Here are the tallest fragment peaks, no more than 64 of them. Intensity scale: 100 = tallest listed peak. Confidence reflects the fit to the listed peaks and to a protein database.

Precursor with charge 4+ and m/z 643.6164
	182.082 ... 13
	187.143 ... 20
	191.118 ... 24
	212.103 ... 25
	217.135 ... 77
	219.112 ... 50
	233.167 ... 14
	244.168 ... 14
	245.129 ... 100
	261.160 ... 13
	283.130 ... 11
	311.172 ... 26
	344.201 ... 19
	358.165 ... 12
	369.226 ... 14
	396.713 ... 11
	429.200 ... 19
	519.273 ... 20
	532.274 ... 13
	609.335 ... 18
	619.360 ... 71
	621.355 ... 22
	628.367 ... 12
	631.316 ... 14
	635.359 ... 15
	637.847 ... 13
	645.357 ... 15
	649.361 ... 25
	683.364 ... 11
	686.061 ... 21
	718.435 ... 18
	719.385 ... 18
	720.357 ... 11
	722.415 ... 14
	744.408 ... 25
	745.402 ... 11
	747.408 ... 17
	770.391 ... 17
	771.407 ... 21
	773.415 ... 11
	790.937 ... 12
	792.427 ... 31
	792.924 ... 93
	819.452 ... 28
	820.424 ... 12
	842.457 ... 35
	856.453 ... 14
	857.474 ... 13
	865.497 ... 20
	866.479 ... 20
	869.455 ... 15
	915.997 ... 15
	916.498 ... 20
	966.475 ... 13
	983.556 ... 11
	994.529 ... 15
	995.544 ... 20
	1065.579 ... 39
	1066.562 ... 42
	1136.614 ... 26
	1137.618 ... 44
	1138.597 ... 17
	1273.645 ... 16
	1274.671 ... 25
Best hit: FALPSPQHILGLPVGQH(cam)IYLSAR
Reliability: tentative, 40%
Lower-ranked matches: anything else, tentative, 60%
What each peak is: 191.118 [a2], 219.112 [b2], 609.335 [y5], 649.361 [y11^2], 686.061 [y18^3], 722.415 [y6], 747.408 [y20^3], 790.937 [y14^2], 819.452 [b16-H2O^2], 916.498 [y7]

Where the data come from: The sample derives from Homo sapiens. Recorded for this sample: material: kidney biopsy, formalin-fixed paraffin-embedded; clinical group: focal segmental glomerulosclerosis (children). Peptides were produced with trypsin as the protease. The instrument was Q Exactive HF, and the fragmentation method was HCD.